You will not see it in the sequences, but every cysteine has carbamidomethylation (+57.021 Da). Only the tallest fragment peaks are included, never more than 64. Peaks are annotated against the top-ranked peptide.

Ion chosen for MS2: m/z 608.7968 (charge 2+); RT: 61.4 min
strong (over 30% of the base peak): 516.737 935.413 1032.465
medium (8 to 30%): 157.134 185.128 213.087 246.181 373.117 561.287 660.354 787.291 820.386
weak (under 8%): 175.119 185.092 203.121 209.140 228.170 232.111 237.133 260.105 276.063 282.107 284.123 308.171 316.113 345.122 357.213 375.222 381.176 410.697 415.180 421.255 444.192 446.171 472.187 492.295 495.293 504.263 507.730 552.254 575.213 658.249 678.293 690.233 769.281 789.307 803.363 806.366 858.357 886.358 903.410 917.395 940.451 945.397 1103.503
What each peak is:
y2 246.181
y3 375.222
y4 504.263
y5 561.287
y6 660.354
y7 820.386
y7++ 410.697
y8 935.413
y9 1032.465
y9++ 516.737
y10 1103.503
y10++ 552.254
b2 185.128
y2-H2O 228.170
y3-H2O 357.213
y7-NH3 803.363
y8-H2O 917.395
y9-H2O++ 507.730
a2 157.134
internal-PD-CO 185.092
internal-PD 213.087
internal-CV-CO 232.111
internal-CV 260.105
internal-DC 276.063
internal-APD 284.123
internal-GEE 316.113
internal-PDC 373.117
internal-VGEE 415.180
internal-CVGE 446.171
internal-PDCV 472.187
internal-PDCVGE 658.249
Putative IDs:
#1 LAPDCVGEEVK [0.99]
Molecular formula: C51H85N13O19S | Precursor error: -1.2 ppm | Backbone bonds with an ion: 9 of 10 | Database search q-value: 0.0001 | Protein: Phosphoglycerate kinase (pgk, O66519) | Protein positions: 91-101 | Species: Aquifex aeolicus | Precursor neutral mass: 1215.579 Da

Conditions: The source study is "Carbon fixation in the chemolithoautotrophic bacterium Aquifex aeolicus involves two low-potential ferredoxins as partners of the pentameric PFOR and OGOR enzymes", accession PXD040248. The sample originates from Aquifex aeolicus. Conditions of this sample: strain: VF5; material: cells; medium: SME mineral medium with thiosulfate under H2/CO2; time: late exponential phase; extract: total protein extract (5% SDS), S-Trap digestion. The protein sample was treated with trypsin for digestion. MS2 spectra: HCD, acquired on Q Exactive.